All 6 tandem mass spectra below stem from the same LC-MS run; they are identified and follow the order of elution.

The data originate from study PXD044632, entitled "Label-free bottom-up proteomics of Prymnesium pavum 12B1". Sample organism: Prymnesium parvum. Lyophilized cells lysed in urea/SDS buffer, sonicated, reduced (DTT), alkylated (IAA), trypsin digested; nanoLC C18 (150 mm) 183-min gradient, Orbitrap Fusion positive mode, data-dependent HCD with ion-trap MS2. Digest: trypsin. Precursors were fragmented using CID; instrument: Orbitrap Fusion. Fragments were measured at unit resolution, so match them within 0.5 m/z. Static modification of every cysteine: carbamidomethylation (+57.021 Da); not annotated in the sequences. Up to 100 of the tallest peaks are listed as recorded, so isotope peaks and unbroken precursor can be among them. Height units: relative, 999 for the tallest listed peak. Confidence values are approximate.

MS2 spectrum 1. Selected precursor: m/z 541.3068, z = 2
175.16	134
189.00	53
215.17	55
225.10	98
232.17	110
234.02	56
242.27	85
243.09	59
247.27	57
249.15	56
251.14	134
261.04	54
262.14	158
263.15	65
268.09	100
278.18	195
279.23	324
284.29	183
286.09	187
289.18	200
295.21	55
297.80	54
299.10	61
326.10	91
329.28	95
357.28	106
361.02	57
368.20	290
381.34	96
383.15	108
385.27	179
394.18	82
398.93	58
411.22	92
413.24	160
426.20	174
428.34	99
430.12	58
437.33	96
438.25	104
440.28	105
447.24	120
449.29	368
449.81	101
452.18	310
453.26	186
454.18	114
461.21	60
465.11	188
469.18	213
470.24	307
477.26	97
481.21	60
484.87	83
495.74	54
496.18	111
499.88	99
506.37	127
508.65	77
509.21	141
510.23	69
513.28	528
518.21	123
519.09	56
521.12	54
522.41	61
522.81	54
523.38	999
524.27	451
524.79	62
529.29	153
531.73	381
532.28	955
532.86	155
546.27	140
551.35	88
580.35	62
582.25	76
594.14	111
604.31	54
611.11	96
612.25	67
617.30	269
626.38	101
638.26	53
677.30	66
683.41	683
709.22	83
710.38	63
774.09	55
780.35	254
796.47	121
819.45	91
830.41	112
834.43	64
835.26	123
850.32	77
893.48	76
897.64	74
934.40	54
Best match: LATLGLSHNR
Posterior probability: 0.99
Competing matches: none close
Mods: none | Formula: C46H80N16O14 | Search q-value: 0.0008 | Protein match: Uncharacterized protein (AB1Y20_016408, A0AB34IF34) | Protein's organism: Prymnesium parvum | Measured neutral mass: 1080.599 Da | Order taken from the database: none
Peak labels: y1 (175.16) | b3-H2O (268.09) | b3 (286.09) | y2 (289.18) | b4-H2O (381.34) | y3 (426.20) | b5-H2O (438.25) | y8²⁺ (449.29) | y9²⁺ (484.87) | y4 (513.28) | precursor-H2O²⁺ (532.28) | b6-H2O (551.35) | y5 (626.38) | y6 (683.41) | y7 (796.47) | y8 (897.64)

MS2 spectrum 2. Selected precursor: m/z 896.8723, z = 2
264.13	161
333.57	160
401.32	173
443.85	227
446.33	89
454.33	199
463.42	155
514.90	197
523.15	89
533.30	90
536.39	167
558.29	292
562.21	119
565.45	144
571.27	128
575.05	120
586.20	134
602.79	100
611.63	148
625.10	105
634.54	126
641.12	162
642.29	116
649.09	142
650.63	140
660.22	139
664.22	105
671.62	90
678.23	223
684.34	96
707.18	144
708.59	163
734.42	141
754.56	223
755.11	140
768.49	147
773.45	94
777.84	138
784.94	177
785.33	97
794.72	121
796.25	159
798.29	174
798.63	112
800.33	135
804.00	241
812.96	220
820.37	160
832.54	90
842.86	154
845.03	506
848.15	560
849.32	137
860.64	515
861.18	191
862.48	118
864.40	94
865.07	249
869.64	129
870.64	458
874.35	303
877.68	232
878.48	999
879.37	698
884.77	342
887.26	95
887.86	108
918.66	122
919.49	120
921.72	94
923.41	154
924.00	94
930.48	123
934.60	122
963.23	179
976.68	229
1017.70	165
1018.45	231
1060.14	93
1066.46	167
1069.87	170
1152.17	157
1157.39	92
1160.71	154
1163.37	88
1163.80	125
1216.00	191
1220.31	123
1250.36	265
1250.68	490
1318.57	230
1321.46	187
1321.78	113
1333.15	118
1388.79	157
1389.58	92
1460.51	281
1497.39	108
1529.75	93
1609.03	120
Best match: AEAAEASEDGEEEAASAR
Posterior probability: 0.90
Competing matches: none close
Mods: none | Formula: C69H109N21O35 | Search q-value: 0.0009 | Protein match: Uncharacterized protein (AB1Y20_017675, A0AB34JPZ9) | Protein's organism: Prymnesium parvum | Measured neutral mass: 1791.730 Da | Order taken from the database: A1-E5, E8-D9, S16-R18
Peak labels: b5-H2O (454.33) | y8 (862.48) | b9 (874.35) | precursor-H2O²⁺ (887.86) | y11 (1163.37) | y12 (1250.68) | b13 (1318.57) | y13 (1321.46) | b15 (1460.51)

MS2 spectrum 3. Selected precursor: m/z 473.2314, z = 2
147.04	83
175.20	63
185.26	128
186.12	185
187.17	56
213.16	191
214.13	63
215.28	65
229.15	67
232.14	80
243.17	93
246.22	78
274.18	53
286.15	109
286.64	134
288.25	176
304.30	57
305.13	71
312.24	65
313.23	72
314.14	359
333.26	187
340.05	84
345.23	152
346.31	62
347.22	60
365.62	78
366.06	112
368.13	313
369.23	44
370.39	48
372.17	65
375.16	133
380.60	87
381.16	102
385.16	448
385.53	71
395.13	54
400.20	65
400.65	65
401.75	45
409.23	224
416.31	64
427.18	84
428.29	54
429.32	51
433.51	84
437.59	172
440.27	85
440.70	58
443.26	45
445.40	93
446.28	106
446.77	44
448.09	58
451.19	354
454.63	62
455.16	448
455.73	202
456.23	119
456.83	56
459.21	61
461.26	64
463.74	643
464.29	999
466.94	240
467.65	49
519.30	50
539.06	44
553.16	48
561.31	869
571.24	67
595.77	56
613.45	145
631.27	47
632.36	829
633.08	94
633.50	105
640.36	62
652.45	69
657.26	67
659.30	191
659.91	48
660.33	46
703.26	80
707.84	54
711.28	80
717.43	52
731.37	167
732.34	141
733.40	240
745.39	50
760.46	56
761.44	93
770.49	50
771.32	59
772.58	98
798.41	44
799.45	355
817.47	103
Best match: AGGQAPMWK
Posterior probability: 0.99
Competing matches: none close
Mods: none | Formula: C42H64N12O11S | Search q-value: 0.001 | Protein match: Large ribosomal subunit protein uL15/eL18 domain-containing protein (AB1Y20_002992, A0AB34JAN4) | Protein's organism: Prymnesium parvum | Measured neutral mass: 944.448 Da | Order taken from the database: A1-G2, P6-M7
Peak labels: y1 (147.04) | b3 (186.12) | a4 (286.15) | b4 (314.14) | y2 (333.26) | b5 (385.16) | y7²⁺ (409.23) | y3-H2O (446.28) | precursor-H2O²⁺ (463.74) | y4 (561.31) | b7 (613.45) | y5 (632.36) | y6 (760.46) | b8 (799.45) | y7 (817.47)

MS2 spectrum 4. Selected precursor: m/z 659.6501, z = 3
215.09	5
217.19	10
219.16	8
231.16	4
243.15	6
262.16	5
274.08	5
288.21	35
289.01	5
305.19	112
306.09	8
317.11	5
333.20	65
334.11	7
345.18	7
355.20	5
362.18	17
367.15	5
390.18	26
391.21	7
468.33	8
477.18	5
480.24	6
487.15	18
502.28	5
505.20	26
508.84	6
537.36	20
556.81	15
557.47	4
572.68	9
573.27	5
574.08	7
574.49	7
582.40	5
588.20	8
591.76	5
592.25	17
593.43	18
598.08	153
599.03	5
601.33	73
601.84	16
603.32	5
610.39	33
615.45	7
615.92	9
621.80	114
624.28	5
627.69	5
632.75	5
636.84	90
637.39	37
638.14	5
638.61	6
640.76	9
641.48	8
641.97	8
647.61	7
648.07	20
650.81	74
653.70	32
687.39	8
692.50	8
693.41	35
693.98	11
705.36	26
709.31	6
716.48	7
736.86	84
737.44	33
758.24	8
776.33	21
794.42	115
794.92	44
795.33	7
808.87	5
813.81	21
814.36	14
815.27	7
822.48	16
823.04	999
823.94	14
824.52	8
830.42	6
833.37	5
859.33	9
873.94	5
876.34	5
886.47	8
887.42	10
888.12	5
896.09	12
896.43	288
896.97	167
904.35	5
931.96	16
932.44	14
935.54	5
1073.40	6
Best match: GGAFGDSLAGAGGENTFLHAK
Posterior probability: 0.90
Competing matches: none close
Mods: none | Formula: C86H129N25O29 | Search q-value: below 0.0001 | Protein match: Uncharacterized protein (AB1Y20_001363, A0AB34KCC6) | Protein's organism: Prymnesium parvum | Measured neutral mass: 1975.928 Da | Order taken from the database: G10-A11, G12-K21
Peak labels: a4 (305.19) | b4 (333.20) | b5 (390.18) | b5 isotope (391.21) | b6 (505.20) | y10²⁺ (537.36) | y18³⁺ (598.08) | y12²⁺ (601.33) | y19³⁺ (621.80) | y13²⁺ (636.84) | precursor-H2O³⁺ (653.70) | y14²⁺ (693.41) | b8 (705.36) | y15²⁺ (736.86) | b9 (776.33) | y16²⁺ (794.42) | y17-H2O²⁺ (813.81) | y17²⁺ (823.04) | y18²⁺ (896.43)

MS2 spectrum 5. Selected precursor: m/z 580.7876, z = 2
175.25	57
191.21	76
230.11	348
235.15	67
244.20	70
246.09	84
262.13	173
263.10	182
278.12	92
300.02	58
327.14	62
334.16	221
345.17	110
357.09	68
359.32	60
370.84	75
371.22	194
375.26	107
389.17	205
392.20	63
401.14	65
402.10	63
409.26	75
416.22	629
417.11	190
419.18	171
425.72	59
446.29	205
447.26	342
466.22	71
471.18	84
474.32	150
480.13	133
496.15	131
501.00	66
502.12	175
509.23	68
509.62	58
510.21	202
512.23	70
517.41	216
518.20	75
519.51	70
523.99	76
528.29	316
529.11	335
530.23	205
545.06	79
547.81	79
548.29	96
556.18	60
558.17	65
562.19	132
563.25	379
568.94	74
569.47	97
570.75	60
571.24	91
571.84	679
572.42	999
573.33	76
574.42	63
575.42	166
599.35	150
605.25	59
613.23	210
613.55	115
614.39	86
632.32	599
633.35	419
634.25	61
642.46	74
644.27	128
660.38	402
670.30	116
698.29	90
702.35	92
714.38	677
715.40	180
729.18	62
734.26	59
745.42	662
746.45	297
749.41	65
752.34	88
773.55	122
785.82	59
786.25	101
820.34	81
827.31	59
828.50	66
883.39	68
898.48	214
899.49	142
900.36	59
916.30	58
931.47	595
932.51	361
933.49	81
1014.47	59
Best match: FDALTGFYAR
Posterior probability: 0.99
Competing matches: none close
Mods: none | Formula: C55H77N13O15 | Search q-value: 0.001 | Protein match: Uncharacterized protein (AB1Y20_009813, A0AB34K1Y4) | Protein's organism: Prymnesium parvum | Measured neutral mass: 1159.561 Da | Order taken from the database: F1-D2
Peak labels: y1 (175.25) | a2 (235.15) | y2 (246.09) | b2 (263.10) | b3 (334.16) | y3-NH3 (392.20) | y3 (409.26) | a4 (419.18) | b4 (447.26) | b5 (548.29) | y4 (556.18) | precursor-H2O²⁺ (571.84) | b6 (605.25) | y5 (613.23) | y6 (714.38) | y6 isotope (715.40) | b7 (752.34) | y8 (898.48) | y8 isotope (899.49)

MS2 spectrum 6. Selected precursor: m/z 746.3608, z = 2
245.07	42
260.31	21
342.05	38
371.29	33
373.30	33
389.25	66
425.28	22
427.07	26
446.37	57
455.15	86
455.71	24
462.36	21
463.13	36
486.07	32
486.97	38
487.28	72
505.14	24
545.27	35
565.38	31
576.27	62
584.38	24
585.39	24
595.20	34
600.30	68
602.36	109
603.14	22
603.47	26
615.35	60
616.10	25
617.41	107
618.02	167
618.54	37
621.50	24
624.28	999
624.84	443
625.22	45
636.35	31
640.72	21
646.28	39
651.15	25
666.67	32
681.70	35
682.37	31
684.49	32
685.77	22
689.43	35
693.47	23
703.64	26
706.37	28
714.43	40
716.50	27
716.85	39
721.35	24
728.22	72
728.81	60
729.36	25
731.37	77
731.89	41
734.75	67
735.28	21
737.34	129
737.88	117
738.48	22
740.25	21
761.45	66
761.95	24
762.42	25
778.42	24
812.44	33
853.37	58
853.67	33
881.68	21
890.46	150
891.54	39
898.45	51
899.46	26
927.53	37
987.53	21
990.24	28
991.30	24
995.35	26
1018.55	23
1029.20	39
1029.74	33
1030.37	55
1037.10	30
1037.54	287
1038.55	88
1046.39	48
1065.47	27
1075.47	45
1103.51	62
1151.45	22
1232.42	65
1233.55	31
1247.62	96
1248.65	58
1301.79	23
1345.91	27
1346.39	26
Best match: DEPIFEDTVGELK
Posterior probability: 0.99
Competing matches: none close
Mods: none | Formula: C66H102N14O25 | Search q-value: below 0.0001 | Protein match: 3-ketodihydrosphingosine reductase (AB1Y20_017705, A0AB34JMW5) | Protein's organism: Prymnesium parvum | Measured neutral mass: 1490.707 Da | Order taken from the database: D1-E2, D7-T8, L12-K13
Peak labels: b2 (245.07) | y2 (260.31) | b3 (342.05) | y3-H2O (371.29) | y3 (389.25) | y4 (446.37) | b4 (455.15) | y5 (545.27) | b5-H2O (584.38) | b5 (602.36) | y11²⁺ (624.28) | b6 (731.37) | precursor-H2O²⁺ (737.34) | y7 (761.45) | y8 (890.46) | y8 isotope (891.54) | y9 (1037.54) | y9 isotope (1038.55) | b9 (1046.39) | b10 (1103.51) | y11 (1247.62) | y11 isotope (1248.65)